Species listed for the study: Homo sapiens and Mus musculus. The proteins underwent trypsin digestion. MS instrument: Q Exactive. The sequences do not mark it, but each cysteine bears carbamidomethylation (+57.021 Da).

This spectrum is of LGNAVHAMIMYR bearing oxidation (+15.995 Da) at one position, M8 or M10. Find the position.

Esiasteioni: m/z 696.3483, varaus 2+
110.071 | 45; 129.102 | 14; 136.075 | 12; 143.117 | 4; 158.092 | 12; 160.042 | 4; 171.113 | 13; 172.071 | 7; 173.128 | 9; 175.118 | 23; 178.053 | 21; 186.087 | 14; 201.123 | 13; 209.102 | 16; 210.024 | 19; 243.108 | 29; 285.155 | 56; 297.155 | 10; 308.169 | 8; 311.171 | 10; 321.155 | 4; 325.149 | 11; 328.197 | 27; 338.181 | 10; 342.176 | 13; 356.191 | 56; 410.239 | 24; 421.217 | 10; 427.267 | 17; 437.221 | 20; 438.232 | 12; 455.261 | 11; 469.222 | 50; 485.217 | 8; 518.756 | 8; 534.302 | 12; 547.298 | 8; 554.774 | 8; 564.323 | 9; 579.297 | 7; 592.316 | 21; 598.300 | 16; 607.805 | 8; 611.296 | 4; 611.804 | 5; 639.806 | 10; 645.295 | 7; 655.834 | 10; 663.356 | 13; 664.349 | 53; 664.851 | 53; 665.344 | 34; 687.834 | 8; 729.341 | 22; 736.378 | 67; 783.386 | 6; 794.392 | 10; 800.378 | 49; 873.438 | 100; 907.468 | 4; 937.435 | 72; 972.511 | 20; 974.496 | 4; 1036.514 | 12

Localized to M10: LGNAVHAMIM(+15.99)YR. Evidence: y3 at 485.217, y4 at 598.300 and b8 at 794.392. Fits M10. Does not fit M8.

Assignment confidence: confident
Interpreted peaks: y1 +R 175.118 | y2 +Y 338.181 | y3 +M(+15.99) 485.217 | y4 +I 598.300 | y5 +M 729.341 | y6 +A 800.378 | y7 +H 937.435 | y7++ 469.222 | y8 +V 1036.514 | y8++ 518.756 | y10++ +NA 611.296 | y11++ +G 639.806 | b2 +LG 171.113 | b3 +N 285.155 | b4 +A 356.191 | b5 +V 455.261 | b6 +H 592.316 | b7 +A 663.356 | b8 +M 794.392 | y1-NH3 158.092 | y2-NH3 321.155 | y3-CH4SO 421.217 | y4-CH4SO 534.302 | y5-CH4SO 665.344 | y6-CH4SO 736.378 | y7-CH4SO 873.438 | y7-CH4SO++ 437.221 | y8-CH4SO 972.511 | y10-CH4SO++ 579.297 | y11-CH4SO++ 607.805 | b5-NH3 438.232 | a2 143.117 | a4 328.197 | a5 427.267 | a6 564.323 | precursor-CH4SO++ 664.349 | precursor-NH3++ 687.834 | int GN 172.071 | int NA 186.087 | int HA 209.102 | int GNA 243.108 | int AVH 308.169 | int GNAV 342.176 | H immonium 110.071 | Y immonium 136.075 | y10++ isotope 611.804 | precursor-CH4SO++ isotope 664.851